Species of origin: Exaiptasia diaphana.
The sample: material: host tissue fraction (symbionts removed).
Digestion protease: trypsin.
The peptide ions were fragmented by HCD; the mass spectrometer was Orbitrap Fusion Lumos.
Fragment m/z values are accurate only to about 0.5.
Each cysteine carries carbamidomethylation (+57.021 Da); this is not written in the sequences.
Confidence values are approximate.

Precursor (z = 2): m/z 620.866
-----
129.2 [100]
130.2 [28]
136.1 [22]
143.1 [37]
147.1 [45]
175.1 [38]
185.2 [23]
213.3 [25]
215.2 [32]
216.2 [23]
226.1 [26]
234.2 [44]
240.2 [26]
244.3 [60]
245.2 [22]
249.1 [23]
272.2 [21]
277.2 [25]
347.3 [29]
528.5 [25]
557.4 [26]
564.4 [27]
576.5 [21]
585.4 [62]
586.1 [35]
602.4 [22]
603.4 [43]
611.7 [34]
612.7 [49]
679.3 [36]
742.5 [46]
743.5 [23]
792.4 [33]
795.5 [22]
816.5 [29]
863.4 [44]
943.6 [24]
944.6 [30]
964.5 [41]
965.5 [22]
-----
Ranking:
* APQKQEIVLSK [99%]
Modified residues: none | Matched intensity: 33% | Order not shown by the fragments: P2-Q3, E6-I7
Peaks accounted for: y1-18 = 129.2; y10(2+) = 585.4; y1 = 147.1; y2 = 234.2; precursor-18(2+) = 611.7; y8 = 944.6; y3 = 347.3; y7 = 816.5; b5(2+) = 277.2; b7 = 795.5; y10-18(2+) = 576.5